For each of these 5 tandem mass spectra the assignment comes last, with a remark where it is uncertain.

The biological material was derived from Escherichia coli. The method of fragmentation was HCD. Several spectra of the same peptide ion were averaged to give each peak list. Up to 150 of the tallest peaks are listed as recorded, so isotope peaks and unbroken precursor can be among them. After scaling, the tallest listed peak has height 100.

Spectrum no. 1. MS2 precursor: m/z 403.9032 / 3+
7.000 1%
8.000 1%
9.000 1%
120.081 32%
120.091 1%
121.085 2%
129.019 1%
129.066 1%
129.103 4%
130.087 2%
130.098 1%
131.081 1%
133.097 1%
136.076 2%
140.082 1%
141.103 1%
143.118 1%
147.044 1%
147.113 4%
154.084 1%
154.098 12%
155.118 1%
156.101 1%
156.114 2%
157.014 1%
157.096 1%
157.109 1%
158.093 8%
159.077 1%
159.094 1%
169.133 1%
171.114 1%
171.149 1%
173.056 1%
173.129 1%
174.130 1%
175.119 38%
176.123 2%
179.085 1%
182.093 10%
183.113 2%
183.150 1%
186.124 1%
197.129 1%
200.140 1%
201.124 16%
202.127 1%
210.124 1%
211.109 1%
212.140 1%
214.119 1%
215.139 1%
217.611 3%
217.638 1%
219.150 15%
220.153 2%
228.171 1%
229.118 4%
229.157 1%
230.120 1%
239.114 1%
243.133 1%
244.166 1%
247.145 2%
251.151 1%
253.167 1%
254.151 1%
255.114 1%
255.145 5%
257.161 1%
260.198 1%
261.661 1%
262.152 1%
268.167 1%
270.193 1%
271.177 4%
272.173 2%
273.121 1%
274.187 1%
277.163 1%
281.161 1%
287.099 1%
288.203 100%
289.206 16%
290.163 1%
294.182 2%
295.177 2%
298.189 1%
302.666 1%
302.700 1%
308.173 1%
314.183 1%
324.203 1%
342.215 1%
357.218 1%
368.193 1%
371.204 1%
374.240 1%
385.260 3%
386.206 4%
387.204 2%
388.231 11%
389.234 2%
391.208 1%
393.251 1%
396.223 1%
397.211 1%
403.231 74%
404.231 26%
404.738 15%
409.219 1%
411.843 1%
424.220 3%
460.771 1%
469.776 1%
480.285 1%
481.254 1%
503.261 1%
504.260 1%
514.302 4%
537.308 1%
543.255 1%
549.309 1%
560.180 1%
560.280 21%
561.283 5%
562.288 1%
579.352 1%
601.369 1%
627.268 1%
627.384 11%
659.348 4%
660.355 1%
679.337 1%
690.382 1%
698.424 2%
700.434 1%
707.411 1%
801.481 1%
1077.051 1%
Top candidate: TGIHTVNLNIK
Estimated confidence: 0.60
Not ruled out: LSVYRRYPR - 0.05
Fragment assignments, taking the likeliest candidate:
y1-H2O: 129.103
y1: 147.113
y1-NH3: 130.087
b2: 159.077
b3-H2O: 254.151
y6-NH3++: 342.215
y2: 260.198
y7: 801.481
y8++: 469.776
y3: 374.240
y5: 601.369
b4: 409.219
a2: 131.081
b4-H2O: 391.208
y8-H2O++: 460.771
y4++: 244.166
y3-NH3: 357.218
y6: 700.434

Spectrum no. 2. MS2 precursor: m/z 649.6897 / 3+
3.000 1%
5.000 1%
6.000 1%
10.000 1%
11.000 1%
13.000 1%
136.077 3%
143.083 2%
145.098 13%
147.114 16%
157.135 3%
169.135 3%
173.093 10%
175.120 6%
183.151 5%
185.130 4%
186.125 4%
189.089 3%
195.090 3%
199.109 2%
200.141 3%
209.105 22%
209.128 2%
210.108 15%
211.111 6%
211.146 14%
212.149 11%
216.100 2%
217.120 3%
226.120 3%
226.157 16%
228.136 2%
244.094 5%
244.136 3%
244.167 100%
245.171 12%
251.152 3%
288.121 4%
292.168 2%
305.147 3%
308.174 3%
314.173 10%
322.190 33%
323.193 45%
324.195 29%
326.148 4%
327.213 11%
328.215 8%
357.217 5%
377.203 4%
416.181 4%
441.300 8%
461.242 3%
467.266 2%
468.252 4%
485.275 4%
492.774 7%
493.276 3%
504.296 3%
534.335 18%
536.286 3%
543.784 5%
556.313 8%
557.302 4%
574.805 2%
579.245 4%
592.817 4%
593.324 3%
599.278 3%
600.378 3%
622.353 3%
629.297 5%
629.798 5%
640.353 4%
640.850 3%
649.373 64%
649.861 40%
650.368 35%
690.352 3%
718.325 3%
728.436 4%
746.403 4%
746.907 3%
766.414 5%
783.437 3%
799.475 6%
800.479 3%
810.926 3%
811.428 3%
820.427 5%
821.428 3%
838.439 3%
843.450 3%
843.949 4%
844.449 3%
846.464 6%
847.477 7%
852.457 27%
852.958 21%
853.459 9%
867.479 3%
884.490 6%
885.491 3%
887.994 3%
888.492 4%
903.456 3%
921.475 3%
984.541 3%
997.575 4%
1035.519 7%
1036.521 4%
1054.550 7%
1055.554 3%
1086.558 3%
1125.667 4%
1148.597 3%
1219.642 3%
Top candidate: TADQYKITNIAQLKDPK
Estimated confidence: 0.99
Chemical formula: C86H143N23O28
Share of listed intensity explained: 35%
Bond coverage: 12 of 16
Residues the ladder does not order: T1-A2, K6-I7, L13-D15
Fragment assignments:
y2: 244.167
b15++: 852.457
b15++ iso1: 852.958
y2-H2O: 226.157
y1: 147.114
a2: 145.098
y2 iso1: 245.171
b2: 173.093
b15++ iso2: 853.459
b9: 1035.519
y7: 799.475
b7: 820.427
int LKD: 357.217
int QLKD: 485.275
b3: 288.121
b15-NH3++: 843.949
b9 iso1: 1036.521
b4: 416.181
y6: 728.436
y15++ iso1: 888.492
b5: 579.245
b11: 1219.642
b8++: 461.242
b15-NH3++ iso1: 844.449
b15-H2O++: 843.450
b8: 921.475
b10: 1148.597
b8-H2O: 903.456
y5: 600.378
y7 iso1: 800.479
Y immonium: 136.077
y15++: 887.994
b7 iso1: 821.428
b10++: 574.805

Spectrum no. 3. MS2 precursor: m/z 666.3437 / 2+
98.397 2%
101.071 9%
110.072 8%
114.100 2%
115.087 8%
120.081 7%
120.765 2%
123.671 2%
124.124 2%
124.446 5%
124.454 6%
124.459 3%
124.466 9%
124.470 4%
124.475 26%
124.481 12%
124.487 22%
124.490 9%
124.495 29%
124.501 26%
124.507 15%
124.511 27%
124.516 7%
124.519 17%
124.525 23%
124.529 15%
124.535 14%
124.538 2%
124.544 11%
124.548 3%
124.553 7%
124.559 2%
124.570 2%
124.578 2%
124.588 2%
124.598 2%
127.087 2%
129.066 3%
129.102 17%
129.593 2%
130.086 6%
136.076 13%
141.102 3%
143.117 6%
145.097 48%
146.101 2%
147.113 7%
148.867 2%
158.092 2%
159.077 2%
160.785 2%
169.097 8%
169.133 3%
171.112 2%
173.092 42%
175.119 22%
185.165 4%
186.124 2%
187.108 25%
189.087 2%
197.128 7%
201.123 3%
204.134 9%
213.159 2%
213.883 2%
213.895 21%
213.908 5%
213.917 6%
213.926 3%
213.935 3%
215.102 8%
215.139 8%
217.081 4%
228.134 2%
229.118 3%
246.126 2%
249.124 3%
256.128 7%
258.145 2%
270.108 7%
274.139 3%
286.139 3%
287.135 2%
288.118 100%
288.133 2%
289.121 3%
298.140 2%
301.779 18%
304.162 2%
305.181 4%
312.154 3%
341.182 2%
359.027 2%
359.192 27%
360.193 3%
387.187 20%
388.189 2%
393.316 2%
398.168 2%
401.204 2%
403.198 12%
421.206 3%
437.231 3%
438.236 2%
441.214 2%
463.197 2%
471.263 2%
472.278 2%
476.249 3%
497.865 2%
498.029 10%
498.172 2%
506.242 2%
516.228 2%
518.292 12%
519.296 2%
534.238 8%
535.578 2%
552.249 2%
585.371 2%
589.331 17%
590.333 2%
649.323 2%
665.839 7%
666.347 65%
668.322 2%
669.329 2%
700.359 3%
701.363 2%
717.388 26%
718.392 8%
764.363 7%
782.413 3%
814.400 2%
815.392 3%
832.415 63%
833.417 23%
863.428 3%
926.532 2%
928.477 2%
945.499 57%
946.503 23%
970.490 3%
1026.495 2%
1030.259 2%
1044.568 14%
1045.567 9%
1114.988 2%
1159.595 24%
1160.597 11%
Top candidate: TADVIDQATLER
Estimated confidence: 0.99
Chemical formula: C55H94N16O22
Share of listed intensity explained: 54%
Bond coverage: 9 of 11
Residues the ladder does not order: T1-A2, T9-L10
Fragment assignments:
b3: 288.118
parent++: 666.347
y7: 832.415
y8: 945.499
a2: 145.097
b2: 173.092
a4: 359.192
y6: 717.388
int DV-CO: 187.108
y10: 1159.595
y7 iso1: 833.417
y8 iso1: 946.503
y1: 175.119
b4: 387.187
y5: 589.331
y9: 1044.568
y4: 518.292
y10 iso1: 1160.597
Q immonium: 101.071
y9 iso1: 1045.567
int DV: 215.102
int TL: 215.139
y6 iso1: 718.392
int TL-H2O: 197.128
b3-H2O: 270.108
int VI-CO: 185.165
int ADV: 286.139
y6-NH3: 700.359
int ID: 229.118
b3 iso1: 289.121
a4 iso1: 360.193
int ID-CO: 201.123
y7-NH3: 815.392
b8: 814.400
y2: 304.162
y5 iso1: 590.333
a2 iso1: 146.101
y2-NH3: 287.135
b4 iso1: 388.189
y6-NH3 iso1: 701.363
y8-NH3: 928.477
int VI: 213.159
y4 iso1: 519.296
y1-NH3: 158.092

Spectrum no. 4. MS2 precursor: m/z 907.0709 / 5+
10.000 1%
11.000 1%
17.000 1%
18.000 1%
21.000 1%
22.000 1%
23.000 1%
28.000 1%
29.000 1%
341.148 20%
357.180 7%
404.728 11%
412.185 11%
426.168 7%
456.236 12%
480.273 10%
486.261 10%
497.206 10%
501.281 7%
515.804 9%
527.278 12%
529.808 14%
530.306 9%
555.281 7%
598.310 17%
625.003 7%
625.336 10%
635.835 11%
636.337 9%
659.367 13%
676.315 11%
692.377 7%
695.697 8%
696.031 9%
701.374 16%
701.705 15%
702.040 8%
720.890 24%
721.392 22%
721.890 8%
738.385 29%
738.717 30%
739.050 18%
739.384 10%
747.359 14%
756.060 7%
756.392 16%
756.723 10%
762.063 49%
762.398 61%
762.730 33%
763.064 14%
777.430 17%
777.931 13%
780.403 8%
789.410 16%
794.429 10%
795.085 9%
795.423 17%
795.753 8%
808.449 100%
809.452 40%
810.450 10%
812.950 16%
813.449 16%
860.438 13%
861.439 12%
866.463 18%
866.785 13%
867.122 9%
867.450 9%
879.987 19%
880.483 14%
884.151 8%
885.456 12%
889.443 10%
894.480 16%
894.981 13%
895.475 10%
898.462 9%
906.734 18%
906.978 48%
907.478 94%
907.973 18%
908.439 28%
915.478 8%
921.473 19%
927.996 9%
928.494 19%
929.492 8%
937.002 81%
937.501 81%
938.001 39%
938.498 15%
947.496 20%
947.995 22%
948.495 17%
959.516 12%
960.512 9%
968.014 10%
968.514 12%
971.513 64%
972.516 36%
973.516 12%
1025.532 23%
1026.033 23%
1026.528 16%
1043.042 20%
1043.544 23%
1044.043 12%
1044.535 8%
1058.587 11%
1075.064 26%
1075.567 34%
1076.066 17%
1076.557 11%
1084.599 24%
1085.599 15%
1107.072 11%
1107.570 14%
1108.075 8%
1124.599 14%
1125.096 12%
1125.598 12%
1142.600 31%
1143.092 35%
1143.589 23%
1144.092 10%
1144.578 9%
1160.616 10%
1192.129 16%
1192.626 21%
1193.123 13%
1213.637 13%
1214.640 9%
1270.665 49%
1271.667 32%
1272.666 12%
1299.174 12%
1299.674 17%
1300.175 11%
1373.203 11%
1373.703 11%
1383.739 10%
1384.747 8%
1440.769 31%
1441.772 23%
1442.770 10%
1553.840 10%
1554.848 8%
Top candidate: SREKPTFLVANKTDGLDPDQAVVDFYALGLGEIYPIAASHGR
Estimated confidence: 0.99
Chemical formula: C204H316N54O63
Share of listed intensity explained: 74%
Bond coverage: 24 of 41
Residues the ladder does not order: S1-K4, P5-L8, A10-D14, G15-D17, P18-D19, P35-I36, S39-R42
Fragment assignments:
y8: 808.449
b17++ iso1: 937.501
b17++: 937.002
y9: 971.513
b21+++ iso1: 762.398
b21+++: 762.063
y12: 1270.665
y8 iso1: 809.452
b17++ iso2: 938.001
y9 iso1: 972.516
b21++ iso1: 1143.092
y20++ iso1: 1075.567
b21+++ iso2: 762.730
y12 iso1: 1271.667
b21++: 1142.600
y14: 1440.769
b20+++ iso1: 738.717
b20+++: 738.385
y20++: 1075.064
y10: 1084.599
y14++: 720.890
b21++ iso2: 1143.589
y19++: 1025.532
y14 iso1: 1441.772
y19++ iso1: 1026.033
b19++ iso1: 1043.544
y14++ iso1: 721.392
b22++ iso1: 1192.626
b19++: 1043.042
int PDQ: 341.148
b17-NH3++: 928.494
b20+++ iso2: 739.050
y15++: 777.430
y20++ iso2: 1076.066
b24++ iso1: 1299.674
y6: 598.310
b22+++ iso1: 795.423
y19++ iso2: 1026.528
y16++: 812.950
b22++: 1192.129
y17++: 894.480
y16++ iso1: 813.449
b17++ iso3: 938.498
y10 iso1: 1085.599
b20++ iso1: 1107.570
b9++: 529.808
y21++: 1124.599
b21+++ iso3: 763.064
b22++ iso2: 1193.123
y17++ iso1: 894.981
y15++ iso1: 777.931
y11: 1213.637
y21++ iso1: 1125.096
y21++ iso2: 1125.598
b19++ iso2: 1044.043
y4: 456.236
y5: 527.278
b24++: 1299.174
y12 iso2: 1272.666
y18++ iso1: 968.514
y9 iso2: 973.516
y20++ iso3: 1076.557
y8++: 404.728
b24++ iso2: 1300.175
b20++: 1107.072
y12++: 635.835
int PDQA: 412.185
y8 iso2: 810.450
y13: 1383.739
y18++: 968.014
b20+++ iso3: 739.384
y9++: 486.261
b17+++ iso1: 625.336
b14++: 794.429
y17++ iso2: 895.475
b8++: 480.273
int DFYA: 497.206
b21++ iso3: 1144.092
y14 iso2: 1442.770
b9++ iso1: 530.306
y12++ iso1: 636.337
b17-H2O++: 927.996
b22+++: 795.085
b19+++ iso1: 696.031
y11 iso1: 1214.640
b19+++: 695.697
b19++ iso3: 1044.535
b25+++: 915.478
y14++ iso2: 721.890
b22+++ iso2: 795.753
y13 iso1: 1384.747
b20++ iso2: 1108.075
b17+++: 625.003
y13++: 692.377
b4: 501.281
int DFY: 426.168
int GLGE: 357.180

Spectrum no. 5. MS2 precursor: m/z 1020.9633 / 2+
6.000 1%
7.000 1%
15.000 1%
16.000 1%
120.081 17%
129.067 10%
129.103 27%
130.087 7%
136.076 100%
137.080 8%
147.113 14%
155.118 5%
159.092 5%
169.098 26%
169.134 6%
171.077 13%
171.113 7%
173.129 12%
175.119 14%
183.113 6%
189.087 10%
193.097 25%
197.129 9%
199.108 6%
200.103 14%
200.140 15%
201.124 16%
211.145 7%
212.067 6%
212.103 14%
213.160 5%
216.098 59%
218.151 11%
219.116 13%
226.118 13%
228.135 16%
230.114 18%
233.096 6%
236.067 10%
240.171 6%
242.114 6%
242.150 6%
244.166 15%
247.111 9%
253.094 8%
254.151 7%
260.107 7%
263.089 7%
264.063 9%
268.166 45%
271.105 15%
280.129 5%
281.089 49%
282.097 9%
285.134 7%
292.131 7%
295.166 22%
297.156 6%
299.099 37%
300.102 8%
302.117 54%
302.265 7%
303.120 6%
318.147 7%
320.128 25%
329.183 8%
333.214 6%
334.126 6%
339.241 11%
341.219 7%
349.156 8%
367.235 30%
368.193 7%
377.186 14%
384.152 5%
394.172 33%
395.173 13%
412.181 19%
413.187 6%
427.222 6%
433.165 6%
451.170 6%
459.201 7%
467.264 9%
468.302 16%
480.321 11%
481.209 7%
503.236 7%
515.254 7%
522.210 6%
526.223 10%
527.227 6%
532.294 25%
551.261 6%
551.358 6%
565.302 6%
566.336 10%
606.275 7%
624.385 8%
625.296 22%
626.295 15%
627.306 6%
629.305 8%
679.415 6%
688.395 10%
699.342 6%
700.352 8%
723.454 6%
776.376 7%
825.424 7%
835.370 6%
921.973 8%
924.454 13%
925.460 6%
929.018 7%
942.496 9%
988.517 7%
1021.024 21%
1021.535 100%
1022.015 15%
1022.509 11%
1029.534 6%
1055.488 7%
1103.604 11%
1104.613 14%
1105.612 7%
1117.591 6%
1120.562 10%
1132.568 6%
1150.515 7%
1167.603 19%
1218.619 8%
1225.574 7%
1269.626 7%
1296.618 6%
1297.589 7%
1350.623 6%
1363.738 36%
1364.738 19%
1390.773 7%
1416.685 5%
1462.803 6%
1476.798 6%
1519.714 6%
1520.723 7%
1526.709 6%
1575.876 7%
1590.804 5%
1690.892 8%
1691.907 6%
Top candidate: STMMAGLSYAHFTQYGYL
Estimated confidence: 0.90
Chemical formula: C93H133N21O27S2
Share of listed intensity explained: 17%
Bond coverage: 8 of 17
Residues the ladder does not order: S1-T2, G6-H11, T13-Q14, Y15-G16, Y17-L18
Fragment assignments:
Y immonium: 136.076
b3-H2O: 302.117
b3: 320.128
y2: 295.166
F immonium: 120.081
b2-H2O: 171.077
b2: 189.087
Y immonium iso1: 137.080
b11: 1150.515
y4: 515.254
a3: 292.131
y13 iso1: 1520.723
b12: 1297.589
b3-H2O iso1: 303.120
b4: 451.170
y13: 1519.714
b14: 1526.709
b5: 522.210
b4-H2O: 433.165